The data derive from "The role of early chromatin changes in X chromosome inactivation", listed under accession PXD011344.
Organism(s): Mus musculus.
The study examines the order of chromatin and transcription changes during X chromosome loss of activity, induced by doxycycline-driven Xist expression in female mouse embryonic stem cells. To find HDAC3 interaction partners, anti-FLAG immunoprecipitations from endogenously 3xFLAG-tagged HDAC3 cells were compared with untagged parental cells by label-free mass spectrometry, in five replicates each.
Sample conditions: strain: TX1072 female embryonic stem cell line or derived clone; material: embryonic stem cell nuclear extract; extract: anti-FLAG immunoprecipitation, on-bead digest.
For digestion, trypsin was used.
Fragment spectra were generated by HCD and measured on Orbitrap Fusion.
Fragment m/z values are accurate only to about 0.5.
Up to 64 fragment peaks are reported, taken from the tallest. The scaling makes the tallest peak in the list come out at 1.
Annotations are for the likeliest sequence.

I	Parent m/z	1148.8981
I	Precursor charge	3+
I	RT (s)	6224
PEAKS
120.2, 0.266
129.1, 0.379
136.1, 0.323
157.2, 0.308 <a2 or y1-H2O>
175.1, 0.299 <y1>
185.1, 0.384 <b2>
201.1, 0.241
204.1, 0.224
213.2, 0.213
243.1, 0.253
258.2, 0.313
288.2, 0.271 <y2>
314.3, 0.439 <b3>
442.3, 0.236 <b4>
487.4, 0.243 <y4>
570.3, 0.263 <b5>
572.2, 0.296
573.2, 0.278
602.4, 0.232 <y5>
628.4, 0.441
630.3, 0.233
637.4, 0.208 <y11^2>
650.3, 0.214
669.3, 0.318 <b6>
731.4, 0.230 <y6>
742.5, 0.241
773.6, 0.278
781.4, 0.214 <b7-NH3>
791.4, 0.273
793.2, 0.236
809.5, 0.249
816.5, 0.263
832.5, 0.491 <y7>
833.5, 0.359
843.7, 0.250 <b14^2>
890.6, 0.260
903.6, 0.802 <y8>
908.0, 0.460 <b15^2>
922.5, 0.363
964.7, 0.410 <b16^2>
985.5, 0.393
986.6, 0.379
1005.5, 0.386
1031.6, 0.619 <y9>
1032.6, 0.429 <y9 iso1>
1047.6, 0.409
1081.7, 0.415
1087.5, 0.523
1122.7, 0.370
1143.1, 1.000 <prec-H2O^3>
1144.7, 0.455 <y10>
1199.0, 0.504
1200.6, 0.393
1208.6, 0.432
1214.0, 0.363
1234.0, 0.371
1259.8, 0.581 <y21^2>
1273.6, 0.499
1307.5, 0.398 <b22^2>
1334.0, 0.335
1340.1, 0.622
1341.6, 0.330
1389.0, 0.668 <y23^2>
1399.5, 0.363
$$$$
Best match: ALEQQVEEMRTQLEELEDELQATEDAKLR, probability 0.99
PTMs: none
Precursor mass error: -0.0 ppm
Bonds covered: 19 of 28
Organism: Mus musculus
Precursor neutral mass: 3443.672 Da